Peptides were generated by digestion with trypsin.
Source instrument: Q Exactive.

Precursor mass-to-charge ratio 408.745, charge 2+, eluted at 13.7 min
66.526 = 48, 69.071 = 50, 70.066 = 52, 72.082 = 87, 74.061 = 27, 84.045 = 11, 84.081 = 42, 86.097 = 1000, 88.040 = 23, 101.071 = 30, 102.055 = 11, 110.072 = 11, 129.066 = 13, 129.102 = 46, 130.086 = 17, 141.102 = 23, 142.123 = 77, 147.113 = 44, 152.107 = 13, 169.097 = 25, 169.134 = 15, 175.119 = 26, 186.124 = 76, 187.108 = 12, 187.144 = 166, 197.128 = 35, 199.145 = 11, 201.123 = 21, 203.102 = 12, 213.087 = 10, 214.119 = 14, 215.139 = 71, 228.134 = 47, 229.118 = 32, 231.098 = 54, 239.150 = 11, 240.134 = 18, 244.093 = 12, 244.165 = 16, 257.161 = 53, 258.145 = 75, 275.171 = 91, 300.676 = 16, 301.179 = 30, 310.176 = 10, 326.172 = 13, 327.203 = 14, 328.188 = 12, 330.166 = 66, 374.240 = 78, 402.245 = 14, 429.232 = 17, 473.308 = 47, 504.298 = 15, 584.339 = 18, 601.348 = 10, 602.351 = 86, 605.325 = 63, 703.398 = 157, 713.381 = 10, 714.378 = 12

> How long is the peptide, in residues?
7 residues in total.

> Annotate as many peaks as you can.
| m/z | ion |
|---|---|
| 147.113 | y1 |
| 275.171 | y2 |
| 374.240 | y3 |
| 473.308 | y4 |
| 602.351 | y5 |
| 703.398 | y6 |
| 215.139 | b2 |
| 129.102 | y1-H2O |
| 130.086 | y1-NH3 |
| 257.161 | y2-H2O |
| 258.145 | y2-NH3 |
| 584.339 | y5-H2O |
| 197.128 | b2-H2O |
| 326.172 | b3-H2O |
| 187.144 | a2 |
| 199.145 | int. VV |
| 201.123 | int. EV-CO |
| 203.102 | int. TE-CO |
| 213.087 | int. TE-H2O |
| 228.134 | int. VQ |
| 229.118 | int. EV |
| 231.098 | int. TE |
| 310.176 | int. EVV-H2O |
| 327.203 | int. VVQ |
| 328.188 | int. EVV |
| 330.166 | int. TEV |
| 429.232 | int. TEVV |
| 72.082 | imm V |
| 74.061 | imm T |
| 84.045 | imm E-H2O |
| 84.081 | imm K-NH3 |
| 86.097 | imm L/I |
| 101.071 | imm Q |
| 102.055 | imm E |

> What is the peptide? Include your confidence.
#1 ITEVVQK, 0.99